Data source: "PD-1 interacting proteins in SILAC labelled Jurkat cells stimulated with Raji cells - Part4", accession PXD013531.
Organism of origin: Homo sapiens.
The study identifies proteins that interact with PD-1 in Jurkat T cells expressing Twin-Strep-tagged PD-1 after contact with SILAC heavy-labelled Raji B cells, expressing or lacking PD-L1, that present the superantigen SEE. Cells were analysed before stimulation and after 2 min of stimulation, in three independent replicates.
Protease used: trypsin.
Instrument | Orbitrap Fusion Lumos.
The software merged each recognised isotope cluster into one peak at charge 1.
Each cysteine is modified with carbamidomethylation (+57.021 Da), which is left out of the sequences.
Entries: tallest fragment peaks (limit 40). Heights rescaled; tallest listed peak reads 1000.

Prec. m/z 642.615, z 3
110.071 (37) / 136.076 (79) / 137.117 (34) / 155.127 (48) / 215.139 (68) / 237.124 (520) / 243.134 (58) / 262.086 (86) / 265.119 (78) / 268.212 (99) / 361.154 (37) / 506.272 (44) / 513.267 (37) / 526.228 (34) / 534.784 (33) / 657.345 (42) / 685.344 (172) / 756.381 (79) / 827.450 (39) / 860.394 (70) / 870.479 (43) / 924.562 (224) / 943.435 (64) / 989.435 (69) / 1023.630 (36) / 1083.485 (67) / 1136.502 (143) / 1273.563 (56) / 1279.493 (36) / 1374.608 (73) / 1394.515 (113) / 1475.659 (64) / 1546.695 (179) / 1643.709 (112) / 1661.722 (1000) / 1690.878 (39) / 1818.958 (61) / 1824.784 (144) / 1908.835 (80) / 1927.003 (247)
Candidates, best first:
* TYDATTHFETTCDDIK[Label:13C(6)15N(2)] (almost certain, 99%)
Matched intensity: 64%
Source protein: Rab GDP dissociation inhibitor beta (GDI2, P50395)
Residues: 403-418
Measured neutral mass: 1924.823 Da
Residues the ladder does not order: T10-D14
Fragment assignments: imm H = 110.071, imm Y = 136.076, y1-H2O = 137.117, y1 = 155.127, a2 = 237.124, int(TC) = 262.086, b2 = 265.119, y2 = 268.212, y7 = 860.394, y8 = 989.435, y9 = 1136.502, y10 = 1273.563, y11 = 1374.608, y12 = 1475.659, y13 = 1546.695, y14-H2O = 1643.709, y14 = 1661.722, y15 = 1824.784